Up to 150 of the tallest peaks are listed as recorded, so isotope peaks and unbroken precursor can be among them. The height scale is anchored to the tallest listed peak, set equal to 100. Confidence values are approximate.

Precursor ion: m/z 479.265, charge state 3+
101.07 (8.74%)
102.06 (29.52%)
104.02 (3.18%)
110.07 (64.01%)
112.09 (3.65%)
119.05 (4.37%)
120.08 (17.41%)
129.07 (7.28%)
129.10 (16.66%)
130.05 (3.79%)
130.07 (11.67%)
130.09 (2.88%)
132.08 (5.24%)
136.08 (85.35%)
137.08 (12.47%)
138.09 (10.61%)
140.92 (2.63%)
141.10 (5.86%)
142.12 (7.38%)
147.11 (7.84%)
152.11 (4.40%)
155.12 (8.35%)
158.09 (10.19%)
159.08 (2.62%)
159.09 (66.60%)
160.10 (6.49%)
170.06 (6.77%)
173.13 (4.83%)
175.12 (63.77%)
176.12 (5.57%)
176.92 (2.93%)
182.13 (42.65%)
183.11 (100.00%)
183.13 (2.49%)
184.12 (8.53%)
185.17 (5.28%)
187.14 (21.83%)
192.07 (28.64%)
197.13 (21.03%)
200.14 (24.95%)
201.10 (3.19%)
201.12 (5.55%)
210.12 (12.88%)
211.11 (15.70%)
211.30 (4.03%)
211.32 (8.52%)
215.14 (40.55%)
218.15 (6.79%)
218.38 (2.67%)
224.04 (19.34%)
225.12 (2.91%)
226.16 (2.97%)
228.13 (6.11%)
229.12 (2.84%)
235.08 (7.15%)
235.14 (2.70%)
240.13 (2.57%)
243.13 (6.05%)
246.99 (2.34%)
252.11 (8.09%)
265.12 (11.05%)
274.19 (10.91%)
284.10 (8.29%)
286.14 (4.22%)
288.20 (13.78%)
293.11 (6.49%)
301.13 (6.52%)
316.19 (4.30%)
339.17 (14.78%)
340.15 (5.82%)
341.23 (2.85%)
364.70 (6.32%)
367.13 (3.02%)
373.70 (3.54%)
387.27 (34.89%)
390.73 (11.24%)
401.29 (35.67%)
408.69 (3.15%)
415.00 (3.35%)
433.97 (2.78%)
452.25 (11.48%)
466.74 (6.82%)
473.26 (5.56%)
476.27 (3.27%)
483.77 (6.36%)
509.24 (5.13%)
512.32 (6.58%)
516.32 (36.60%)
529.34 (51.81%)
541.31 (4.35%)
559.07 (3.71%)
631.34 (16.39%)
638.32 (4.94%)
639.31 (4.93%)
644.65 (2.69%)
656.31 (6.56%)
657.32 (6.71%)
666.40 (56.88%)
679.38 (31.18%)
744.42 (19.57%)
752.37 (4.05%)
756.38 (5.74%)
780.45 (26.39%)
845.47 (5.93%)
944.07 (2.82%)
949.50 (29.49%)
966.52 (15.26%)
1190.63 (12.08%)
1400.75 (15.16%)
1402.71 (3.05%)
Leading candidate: QVEIWNHQLIR (99%)
PTMs: none; Chemical formula: C65H102N20O17; Theoretical neutral mass: 1434.7732 Da; Intensity explained: 48%; Bonds covered: 8 of 10; From protein: Nitric oxide synthase oxygenase (nos, O34453); Position in protein: 122-132
Identified fragments: 101.07 [a1+] | 102.06 [immonium E] | 110.07 [immonium H] | 112.09 [immonium R-NH3] | 158.09 [y1-NH3+] | 159.09 [immonium W] | 160.10 [immonium W 13C] | 175.12 [y1+] | 176.12 [y1+ 13C] | 200.14 [a2+] | 201.12 [internal-VE-CO] | 210.12 [b2-H2O+] | 211.11 [b2-NH3+] | 215.14 [internal-EI-CO] | 225.12 [internal-EI-H2O] | 228.13 [b2+] | 229.12 [internal-VE] | 243.13 [internal-EI] | 252.11 [internal-NH] | 288.20 [y2+] | 301.13 [internal-WN] | 339.17 [b3-H2O+] | 340.15 [b3-NH3+] | 390.73 [y6++] | 401.29 [y3+] | 452.25 [b4-H2O+] | 473.26 [p-H2O+++] | 483.77 [y7++] | 509.24 [b8-H2O++] | 512.32 [y4-NH3+] | 529.34 [y4+] | 631.34 [b10++] | 638.32 [b5-H2O+] | 639.31 [b5-NH3+] | 666.40 [y5+] | 752.37 [b6-H2O+] | 780.45 [y6+] | 949.50 [y7-NH3+] | 966.52 [y7+] | 1190.63 [y9-H2O+]

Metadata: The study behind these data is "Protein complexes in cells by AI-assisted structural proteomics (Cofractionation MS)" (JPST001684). Sample source (organism): Bacillus subtilis subsp. subtilis str. 168. Recorded for this sample: strain: 168. Protein cleavage by trypsin. Acquisition was done on Q Exactive.